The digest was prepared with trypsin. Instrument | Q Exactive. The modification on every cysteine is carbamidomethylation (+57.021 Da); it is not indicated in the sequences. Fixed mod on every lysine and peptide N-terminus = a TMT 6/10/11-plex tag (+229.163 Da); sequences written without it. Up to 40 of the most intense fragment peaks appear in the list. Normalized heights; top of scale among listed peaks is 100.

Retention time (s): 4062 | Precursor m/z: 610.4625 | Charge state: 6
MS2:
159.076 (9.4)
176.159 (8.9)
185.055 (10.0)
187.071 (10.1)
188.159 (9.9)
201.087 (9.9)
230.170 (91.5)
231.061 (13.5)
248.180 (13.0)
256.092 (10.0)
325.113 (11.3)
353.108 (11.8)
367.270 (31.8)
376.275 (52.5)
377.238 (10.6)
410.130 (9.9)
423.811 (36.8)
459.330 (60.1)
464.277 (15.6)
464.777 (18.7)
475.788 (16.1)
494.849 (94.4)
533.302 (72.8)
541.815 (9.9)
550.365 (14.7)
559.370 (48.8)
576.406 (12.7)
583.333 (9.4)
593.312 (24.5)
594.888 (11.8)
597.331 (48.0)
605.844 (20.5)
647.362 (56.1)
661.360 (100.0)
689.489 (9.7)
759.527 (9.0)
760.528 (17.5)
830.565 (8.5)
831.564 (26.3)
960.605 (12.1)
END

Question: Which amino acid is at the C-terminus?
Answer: K (lysine).

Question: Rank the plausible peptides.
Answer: FTDKDQQPS(ph)GS(ph)EGEDDDAEAALKK, near certain

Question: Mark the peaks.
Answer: 159.076 = internal EG-CO; 187.071 = internal EG; 201.087 = internal AE; 230.170 = tag ion; 231.061 = internal DD; 367.270 = y2^2+; 376.275 = y1; 377.238 = b1; 423.811 = y3^2+; 459.330 = y4^2+; 475.788 = b4^2+; 494.849 = y5^2+; 533.302 = b5^2+; 550.365 = y6-H2O^2+; 559.370 = y6^2+; 593.312 = b3; 594.888 = y7^2+; 597.331 = b6^2+; 661.360 = b7^2+